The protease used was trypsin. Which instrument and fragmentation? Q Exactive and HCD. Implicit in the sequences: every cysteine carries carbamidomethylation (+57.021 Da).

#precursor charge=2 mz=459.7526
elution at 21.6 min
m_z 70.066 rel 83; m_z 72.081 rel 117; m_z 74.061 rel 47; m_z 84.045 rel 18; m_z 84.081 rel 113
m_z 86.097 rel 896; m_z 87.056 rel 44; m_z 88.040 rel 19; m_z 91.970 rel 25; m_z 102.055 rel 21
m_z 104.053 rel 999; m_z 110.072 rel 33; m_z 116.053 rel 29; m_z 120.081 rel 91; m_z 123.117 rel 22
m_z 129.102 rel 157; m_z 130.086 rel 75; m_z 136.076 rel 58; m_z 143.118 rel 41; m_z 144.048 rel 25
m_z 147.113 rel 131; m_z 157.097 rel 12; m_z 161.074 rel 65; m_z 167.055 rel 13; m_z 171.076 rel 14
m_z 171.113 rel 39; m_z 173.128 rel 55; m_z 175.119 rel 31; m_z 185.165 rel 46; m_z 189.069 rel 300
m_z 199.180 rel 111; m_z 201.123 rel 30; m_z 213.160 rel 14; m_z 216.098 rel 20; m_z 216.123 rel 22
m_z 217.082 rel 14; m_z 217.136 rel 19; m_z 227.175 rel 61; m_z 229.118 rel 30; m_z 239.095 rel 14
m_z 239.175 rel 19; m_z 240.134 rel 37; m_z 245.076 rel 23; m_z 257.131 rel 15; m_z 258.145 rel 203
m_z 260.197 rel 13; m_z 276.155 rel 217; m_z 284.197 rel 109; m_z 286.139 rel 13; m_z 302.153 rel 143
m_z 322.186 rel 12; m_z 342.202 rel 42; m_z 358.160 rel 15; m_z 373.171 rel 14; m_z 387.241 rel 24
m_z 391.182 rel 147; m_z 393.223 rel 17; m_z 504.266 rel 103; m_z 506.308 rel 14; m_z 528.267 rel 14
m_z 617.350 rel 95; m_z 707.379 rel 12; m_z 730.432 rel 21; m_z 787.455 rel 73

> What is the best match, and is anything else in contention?
MGLLIDEK (0.99)

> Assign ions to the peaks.
y1 = 147.11, y2 = 276.16, y3 = 391.18, y4 = 504.27, y5 = 617.35, y6 = 730.43, y7 = 787.46, b2 = 189.07, b3 = 302.15, y1-H2O = 129.10, y1-NH3 = 130.09, y2-H2O = 258.15, y3-H2O = 373.17, a2 = 161.07, internal GL-CO = 143.12, internal GL = 171.11, internal LL-CO = 199.18, internal ID-CO = 201.12, internal DE-CO = 217.08, internal LL = 227.18, internal ID = 229.12, internal DE = 245.08, internal GLL = 284.20, internal LID = 342.20, internal IDE = 358.16, imm(E-H2O) = 84.05, imm(K-NH3) = 84.08, imm(L/I) = 86.10, imm(D) = 88.04, imm(E) = 102.06, imm(M) = 104.05

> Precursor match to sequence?
Compared with the calculated m/z (459.7519), the error amounts to +1.6 ppm.

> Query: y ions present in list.
y1, y2, y3, y4, y5, y6 and y7.

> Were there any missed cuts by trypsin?
Zero missed sites.

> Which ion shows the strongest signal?
m/z 104.053 is assigned as imm(M), that is, the immonium ion of methionine.